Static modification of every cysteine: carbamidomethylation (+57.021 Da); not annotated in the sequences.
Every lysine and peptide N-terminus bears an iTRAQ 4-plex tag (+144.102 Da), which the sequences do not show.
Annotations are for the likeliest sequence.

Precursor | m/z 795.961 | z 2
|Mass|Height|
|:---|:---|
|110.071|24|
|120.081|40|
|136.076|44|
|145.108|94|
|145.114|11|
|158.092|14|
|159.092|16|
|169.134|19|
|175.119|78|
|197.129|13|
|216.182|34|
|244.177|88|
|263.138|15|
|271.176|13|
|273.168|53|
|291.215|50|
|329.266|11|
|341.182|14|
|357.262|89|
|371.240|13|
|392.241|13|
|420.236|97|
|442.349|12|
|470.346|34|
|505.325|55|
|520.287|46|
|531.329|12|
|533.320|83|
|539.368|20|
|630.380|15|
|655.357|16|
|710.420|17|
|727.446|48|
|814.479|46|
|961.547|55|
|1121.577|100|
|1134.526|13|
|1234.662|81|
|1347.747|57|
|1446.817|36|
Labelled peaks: {"y_1": 175.119, "y_5": 531.329, "y_7": 727.446, "y_8": 814.479, "y_10": 1121.577, "y_11": 1234.662, "y_12": 1347.747, "b_1": 244.177, "b_2": 357.262, "b_3": 470.346, "b_4": 630.380, "y_1-NH3": 158.092, "y_2-NH3": 271.176, "y_7-NH3": 710.420, "a_1": 216.182, "a_2": 329.266, "a_3": 442.349, "internal-PV-CO": 169.134, "internal-PV": 197.129, "internal-SPVG": 341.182, "F immonium": 120.081, "cleaved tag": 145.108}
What it could be:
1) VILCFSPVGSVLR [99%]
Modifications: only the fixed ones
Monoisotopic mass: 1589.9085 Da
Bonds covered: 8 of 12
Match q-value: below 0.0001
Protein match: Dynein axonemal heavy chain 17 (Dnah17, Q69Z23)
Residues: 2911-2923
Taxon: Mus musculus

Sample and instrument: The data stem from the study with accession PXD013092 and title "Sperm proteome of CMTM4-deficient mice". The sample was taken from Mus musculus. Conditions of this sample: material: sperm; itraq mix: Cmtm4 knockout and wild type. Enzymatic digestion was performed using trypsin. Recorded on Q Exactive.